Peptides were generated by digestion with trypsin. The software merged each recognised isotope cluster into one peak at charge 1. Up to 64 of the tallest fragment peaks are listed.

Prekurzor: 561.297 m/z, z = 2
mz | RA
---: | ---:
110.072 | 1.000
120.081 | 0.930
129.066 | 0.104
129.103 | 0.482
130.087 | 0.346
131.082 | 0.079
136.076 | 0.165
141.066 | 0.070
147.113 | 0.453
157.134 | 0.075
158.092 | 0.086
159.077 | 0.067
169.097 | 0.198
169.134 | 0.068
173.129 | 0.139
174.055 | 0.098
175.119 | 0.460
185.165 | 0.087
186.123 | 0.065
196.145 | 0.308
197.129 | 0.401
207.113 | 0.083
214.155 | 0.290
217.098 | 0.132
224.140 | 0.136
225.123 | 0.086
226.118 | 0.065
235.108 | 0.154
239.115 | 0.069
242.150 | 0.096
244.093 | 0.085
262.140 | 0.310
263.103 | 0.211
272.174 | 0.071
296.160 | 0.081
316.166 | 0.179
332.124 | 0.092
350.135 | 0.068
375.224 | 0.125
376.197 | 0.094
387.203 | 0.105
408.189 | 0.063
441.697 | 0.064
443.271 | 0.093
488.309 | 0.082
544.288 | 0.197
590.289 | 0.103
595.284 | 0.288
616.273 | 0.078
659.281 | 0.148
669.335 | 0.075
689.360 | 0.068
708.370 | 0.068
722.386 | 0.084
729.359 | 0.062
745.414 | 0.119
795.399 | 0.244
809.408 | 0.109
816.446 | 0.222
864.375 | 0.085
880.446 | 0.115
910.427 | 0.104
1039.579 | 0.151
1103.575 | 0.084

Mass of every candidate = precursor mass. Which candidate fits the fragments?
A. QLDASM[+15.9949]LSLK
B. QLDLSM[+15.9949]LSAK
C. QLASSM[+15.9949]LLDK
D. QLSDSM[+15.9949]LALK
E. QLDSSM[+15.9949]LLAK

The answer is C. b and y ions matched: 3 for A, 3 for B, 7 for C, 3 for D and 3 for E.

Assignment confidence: 0.99
Assignments: y1 (147.11) | y2 (262.14) | y3 (375.22) | y4 (488.31) | y7 (809.41) | y8 (880.45) | b2 (242.15) | y1-H2O (129.10) | y1-NH3 (130.09) | y7-CH4SO (745.41) | y8-CH4SO (816.45) | b2-H2O (224.14) | b2-NH3 (225.12) | b3-NH3 (296.16) | b6-H2O (616.27) | b7-H2O (729.36) | a2 (214.16)